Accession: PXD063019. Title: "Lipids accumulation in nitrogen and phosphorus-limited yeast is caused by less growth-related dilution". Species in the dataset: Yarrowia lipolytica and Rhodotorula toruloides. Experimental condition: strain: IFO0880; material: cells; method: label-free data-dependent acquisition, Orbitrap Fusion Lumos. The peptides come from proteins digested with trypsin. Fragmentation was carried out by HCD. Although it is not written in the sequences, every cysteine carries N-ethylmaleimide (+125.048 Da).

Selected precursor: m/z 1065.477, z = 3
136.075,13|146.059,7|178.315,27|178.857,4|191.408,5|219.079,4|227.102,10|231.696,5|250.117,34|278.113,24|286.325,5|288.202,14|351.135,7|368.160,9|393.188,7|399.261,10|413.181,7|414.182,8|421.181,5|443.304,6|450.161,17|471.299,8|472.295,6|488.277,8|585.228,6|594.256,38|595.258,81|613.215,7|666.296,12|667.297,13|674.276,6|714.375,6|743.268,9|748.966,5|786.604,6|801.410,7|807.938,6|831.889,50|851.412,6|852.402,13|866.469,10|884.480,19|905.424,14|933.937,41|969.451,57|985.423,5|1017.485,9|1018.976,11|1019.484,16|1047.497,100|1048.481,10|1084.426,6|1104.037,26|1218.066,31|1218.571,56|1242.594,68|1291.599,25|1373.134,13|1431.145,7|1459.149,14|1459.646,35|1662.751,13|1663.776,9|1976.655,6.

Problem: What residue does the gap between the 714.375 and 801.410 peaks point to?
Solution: Gap of 87.035 observed, consistent with residue mass 87.032 for serine (S).

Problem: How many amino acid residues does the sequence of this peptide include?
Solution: A total of 28 residues.

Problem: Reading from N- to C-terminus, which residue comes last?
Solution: R, arginine.

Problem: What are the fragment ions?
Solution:
y2	288.202
y4	488.277
y6	714.375
y7	801.410
y9	1017.485
y11	1242.594
y15	1662.751
y15++	831.889
y16++	905.424
y17++	933.937
y18++	969.451
y19++	1018.976
y20++	1047.497
y21++	1104.037
y22++	1218.066
y23++	1291.599
y24++	1373.134
y26++	1459.149
b2	278.113
b4	450.161
b5	613.215
b6-NH3	743.268
a2	250.117
a5	585.228
internal PE	227.102
internal PEGH	421.181
imm. Y	136.075
y19++ isotope	1019.484
y22++ isotope	1218.571
y26++ isotope	1459.646

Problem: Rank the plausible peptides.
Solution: NYGDYFCIGVAGFPEGHPQSESPEAEIR
How sure: 99%

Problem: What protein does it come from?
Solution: Methylenetetrahydrofolate reductase (Rt10032_c06g2625, A0A511KE02, Rhodotorula toruloides), residues 146 to 173; the same sequence is also encoded elsewhere (other genes: 3).